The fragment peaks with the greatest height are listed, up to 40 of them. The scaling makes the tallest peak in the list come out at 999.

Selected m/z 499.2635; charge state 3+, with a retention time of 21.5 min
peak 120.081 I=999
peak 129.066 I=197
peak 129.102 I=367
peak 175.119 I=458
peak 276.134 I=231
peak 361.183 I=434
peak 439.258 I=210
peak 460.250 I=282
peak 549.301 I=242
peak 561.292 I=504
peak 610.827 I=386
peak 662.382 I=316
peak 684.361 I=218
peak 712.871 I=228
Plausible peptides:
- AGFVEDSKLSLSSR (0.99)
Mods: none; Calculated monoisotopic mass: 1494.7678 Da; Error: +0.6 ppm; Share of listed intensity explained: 79%; Bonds covered: 8 of 13
Fragment annotation: 120.081 = immonium F | 561.292 = y10^2 | 175.119 = y1 | 610.827 = y11^2 | 662.382 = y6 | 549.301 = y5 | 276.134 = b3 | 712.871 = y13^2 | 684.361 = y12^2 | 439.258 = y8^2 | 129.066 = b2

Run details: The sample: material: biological traces on historical clothing; extract: SDS-PAGE single band, trypsin digest. Proteolysis: trypsin. The spectra were recorded on Orbitrap Astral.